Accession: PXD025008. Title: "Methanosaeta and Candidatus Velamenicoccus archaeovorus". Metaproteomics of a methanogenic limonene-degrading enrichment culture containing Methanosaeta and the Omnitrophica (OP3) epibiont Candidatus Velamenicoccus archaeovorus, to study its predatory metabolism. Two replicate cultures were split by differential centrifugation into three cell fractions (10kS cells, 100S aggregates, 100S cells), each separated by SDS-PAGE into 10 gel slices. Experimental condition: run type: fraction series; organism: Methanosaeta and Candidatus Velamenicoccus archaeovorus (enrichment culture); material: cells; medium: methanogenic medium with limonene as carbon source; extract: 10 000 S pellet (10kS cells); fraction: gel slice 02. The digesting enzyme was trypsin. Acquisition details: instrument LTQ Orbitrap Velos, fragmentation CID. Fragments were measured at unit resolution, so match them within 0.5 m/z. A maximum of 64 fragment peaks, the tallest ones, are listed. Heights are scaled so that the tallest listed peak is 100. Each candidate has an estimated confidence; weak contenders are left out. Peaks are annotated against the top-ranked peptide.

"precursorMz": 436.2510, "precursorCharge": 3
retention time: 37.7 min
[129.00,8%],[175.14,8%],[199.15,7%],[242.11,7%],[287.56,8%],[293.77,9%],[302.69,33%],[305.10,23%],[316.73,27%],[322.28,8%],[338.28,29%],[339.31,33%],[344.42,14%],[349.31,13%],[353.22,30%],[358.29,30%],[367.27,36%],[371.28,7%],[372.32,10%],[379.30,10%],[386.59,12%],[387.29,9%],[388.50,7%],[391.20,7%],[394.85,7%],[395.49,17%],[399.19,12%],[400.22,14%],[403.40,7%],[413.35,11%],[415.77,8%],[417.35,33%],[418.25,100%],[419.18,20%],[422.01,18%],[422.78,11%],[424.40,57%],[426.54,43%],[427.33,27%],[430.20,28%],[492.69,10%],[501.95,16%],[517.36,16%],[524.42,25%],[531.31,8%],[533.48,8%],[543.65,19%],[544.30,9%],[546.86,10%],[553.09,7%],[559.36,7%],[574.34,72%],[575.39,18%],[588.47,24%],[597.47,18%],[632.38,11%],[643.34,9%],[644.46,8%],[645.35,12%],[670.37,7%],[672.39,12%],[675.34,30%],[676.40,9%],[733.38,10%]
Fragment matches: 129.00 = y1-H2O; 242.11 = b2; 287.56 = y6 2+; 305.10 = y3; 316.73 = b5 2+; 338.28 = y7 2+ or b3-H2O; 358.29 = b6-H2O 2+; 367.27 = b6 2+; 400.22 = y4-H2O; 418.25 = y4; 419.18 = y4 iso1; 501.95 = b9 2+; 517.36 = y5; 533.48 = y10 2+; 574.34 = y6; 575.39 = y6 iso1; 597.47 = y11 2+; 632.38 = b5; 675.34 = y7; 676.40 = y7 iso1; 733.38 = b6
Call: LKNEFTGVLTGK
How sure: 0.99
Modifications: none
Calculated mass: 1305.7293 Da
Precursor mass error: +1.5 ppm
Backbone bonds with an ion: 7 of 11
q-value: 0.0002
Observed mass: 1305.731 Da